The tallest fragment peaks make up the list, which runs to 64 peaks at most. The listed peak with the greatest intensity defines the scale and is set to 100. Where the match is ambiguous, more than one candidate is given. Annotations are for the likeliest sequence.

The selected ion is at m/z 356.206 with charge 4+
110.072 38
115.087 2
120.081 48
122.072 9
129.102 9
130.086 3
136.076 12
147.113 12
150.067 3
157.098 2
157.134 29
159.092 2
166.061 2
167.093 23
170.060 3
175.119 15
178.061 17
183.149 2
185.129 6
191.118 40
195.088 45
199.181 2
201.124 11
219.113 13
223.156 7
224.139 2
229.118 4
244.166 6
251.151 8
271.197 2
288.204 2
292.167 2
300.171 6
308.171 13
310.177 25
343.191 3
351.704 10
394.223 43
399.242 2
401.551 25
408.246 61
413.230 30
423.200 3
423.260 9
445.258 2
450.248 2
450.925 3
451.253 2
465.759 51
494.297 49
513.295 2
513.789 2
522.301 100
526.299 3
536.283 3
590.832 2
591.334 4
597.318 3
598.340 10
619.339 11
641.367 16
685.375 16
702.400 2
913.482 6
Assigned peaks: 110.072 -> Imm-H, 157.134 -> a2+, 167.093 -> GH-CO internal, 175.119 -> y1+, 185.129 -> b2+, 195.088 -> GH internal, 201.124 -> LS internal, 223.156 -> HL-CO internal, 224.139 -> b3-H2O+, 229.118 -> LD internal, 251.151 -> HL internal, 288.204 -> y2+, 308.171 -> LGH internal, 310.177 -> y11++++, 343.191 -> y6-NH3++, 351.704 -> y6++, 394.223 -> y10+++, 399.242 -> y7-H2O++, 408.246 -> y7++, 413.230 -> y11+++, 423.200 -> GHLD internal, 450.925 -> y12+++, 465.759 -> y8++, 513.295 -> y9-H2O++, 513.789 -> y9-NH3++, 522.301 -> y9++, 590.832 -> y10++, 598.340 -> y5-NH3+, 619.339 -> y11++, 685.375 -> y6-NH3+, 702.400 -> y6+, 913.482 -> y8-NH3+
ID: ALGHLDLSGNRLR, very strong
PTMs: none | Chemical formula: C60H104N22O18 | Theoretical neutral mass: 1420.7899 Da | Share of listed intensity explained: 65% | Protein's organism: Homo sapiens | Observed mass: 1420.795 Da | Order not shown by the fragments: S8-R11

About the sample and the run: The biological material was derived from Homo sapiens. The protein sample was treated with trypsin for digestion. Peptide fragmentation: HCD.